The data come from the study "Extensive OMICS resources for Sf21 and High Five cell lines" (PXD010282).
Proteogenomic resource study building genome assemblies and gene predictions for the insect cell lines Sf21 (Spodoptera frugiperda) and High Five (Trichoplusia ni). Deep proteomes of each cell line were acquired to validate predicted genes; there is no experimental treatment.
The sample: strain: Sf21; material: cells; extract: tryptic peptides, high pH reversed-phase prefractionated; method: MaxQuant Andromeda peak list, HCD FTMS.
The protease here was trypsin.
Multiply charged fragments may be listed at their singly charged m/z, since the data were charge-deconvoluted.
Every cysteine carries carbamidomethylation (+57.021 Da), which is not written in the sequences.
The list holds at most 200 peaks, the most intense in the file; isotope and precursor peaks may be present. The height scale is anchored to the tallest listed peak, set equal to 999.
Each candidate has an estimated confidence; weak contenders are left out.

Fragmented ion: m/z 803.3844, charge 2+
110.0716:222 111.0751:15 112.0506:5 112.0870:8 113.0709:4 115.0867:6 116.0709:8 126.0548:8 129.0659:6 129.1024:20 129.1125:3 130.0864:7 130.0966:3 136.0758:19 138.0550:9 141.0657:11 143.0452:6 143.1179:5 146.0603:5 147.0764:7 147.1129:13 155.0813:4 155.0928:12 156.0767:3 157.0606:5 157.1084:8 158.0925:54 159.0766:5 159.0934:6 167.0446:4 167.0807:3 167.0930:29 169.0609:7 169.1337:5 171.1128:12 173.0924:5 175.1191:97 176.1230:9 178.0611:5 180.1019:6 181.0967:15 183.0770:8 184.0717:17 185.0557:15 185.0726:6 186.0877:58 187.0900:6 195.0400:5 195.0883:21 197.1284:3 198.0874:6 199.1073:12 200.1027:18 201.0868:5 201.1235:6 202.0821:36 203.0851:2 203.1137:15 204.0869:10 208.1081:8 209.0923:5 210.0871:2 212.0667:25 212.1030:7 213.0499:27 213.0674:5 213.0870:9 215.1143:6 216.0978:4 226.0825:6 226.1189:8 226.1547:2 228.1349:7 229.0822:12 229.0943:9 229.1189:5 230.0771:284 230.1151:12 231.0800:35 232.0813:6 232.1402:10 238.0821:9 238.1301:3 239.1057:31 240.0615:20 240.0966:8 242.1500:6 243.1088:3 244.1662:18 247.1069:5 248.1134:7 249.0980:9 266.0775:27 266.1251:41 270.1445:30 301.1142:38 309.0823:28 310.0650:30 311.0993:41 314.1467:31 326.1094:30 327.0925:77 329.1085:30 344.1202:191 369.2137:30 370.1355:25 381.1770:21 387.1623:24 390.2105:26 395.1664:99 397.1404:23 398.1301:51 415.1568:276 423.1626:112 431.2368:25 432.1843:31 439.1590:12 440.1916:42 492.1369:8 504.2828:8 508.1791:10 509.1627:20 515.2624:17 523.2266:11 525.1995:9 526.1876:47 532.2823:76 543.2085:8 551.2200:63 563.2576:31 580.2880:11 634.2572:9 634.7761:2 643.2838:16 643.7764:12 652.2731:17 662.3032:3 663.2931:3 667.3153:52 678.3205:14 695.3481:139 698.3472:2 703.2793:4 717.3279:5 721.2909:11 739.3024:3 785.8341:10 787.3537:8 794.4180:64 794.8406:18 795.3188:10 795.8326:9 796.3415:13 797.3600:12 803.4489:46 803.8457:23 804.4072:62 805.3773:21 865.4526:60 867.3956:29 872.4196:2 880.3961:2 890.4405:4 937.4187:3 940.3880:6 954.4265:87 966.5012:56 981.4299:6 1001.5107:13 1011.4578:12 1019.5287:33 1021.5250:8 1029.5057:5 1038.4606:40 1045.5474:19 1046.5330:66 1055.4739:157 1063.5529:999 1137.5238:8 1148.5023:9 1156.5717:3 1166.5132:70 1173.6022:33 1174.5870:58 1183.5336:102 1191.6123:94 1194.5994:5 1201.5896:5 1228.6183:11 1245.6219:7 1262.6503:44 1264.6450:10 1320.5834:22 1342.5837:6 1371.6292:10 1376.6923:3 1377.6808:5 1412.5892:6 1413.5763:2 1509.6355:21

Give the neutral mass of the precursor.
A neutral mass of 1604.754 Da follows from (m/z − 1.00728) × 2.

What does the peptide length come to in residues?
A total of 14 residues.

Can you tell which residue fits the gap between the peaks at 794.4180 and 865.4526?
The distance between the peaks is 71.0346, which fits the residue mass of alanine (A), 71.0371.

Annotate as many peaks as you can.
ion	m/z
y_1	175.1191
y_3	431.2368
y_4	532.2823
y_5	695.3481
y_6	794.4180
y_7	865.4526
y_8	966.5012
y_9	1063.5529
y_10	1191.6123
y_11	1262.6503
y_12	1376.6923
b_2	230.0771
b_3	344.1202
b_4	415.1568
y_1-H2O	157.1084
y_1-NH3	158.0925
y_4-NH3	515.2624
y_5-NH3	678.3205
y_9-H2O	1045.5474
y_9-NH3	1046.5330
y_10-H2O	1173.6022
y_10-NH3	1174.5870
y_11-NH3	1245.6219
b_2-H2O	212.0667
b_2-NH3	213.0499
b_3-H2O	326.1094
b_3-NH3	327.0925
b_4-NH3	398.1301
b_5-NH3	526.1876
a_2	202.0821
a_4	387.1623
int(AV-CO)	143.1179
int(TA-H2O)	155.0813
int(AV)	171.1128
int(TA)	173.0924
int(PT-H2O)	181.0967
int(NA)	186.0877
int(PT)	199.1073
int(AQ)	200.1027
int(TQ-H2O)	212.1030
int(QP)	226.1189
int(TQ)	230.1151
int(PTA)	270.1445
int(DNA)	301.1142
int(NAQ)	314.1467
int(PTAV)	369.2137
immonium R-NH3	112.0870
immonium R	129.1125
immonium Y	136.0758
y_1 13C	176.1230
int(NA) 13C	187.0900
a_2 13C	203.0851
b_2-H2O 13C	213.0674
b_2 13C	231.0800
b_2 13C2	232.0813

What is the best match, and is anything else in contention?
NDNAQPTAVYTQQR
ID confidence: almost certain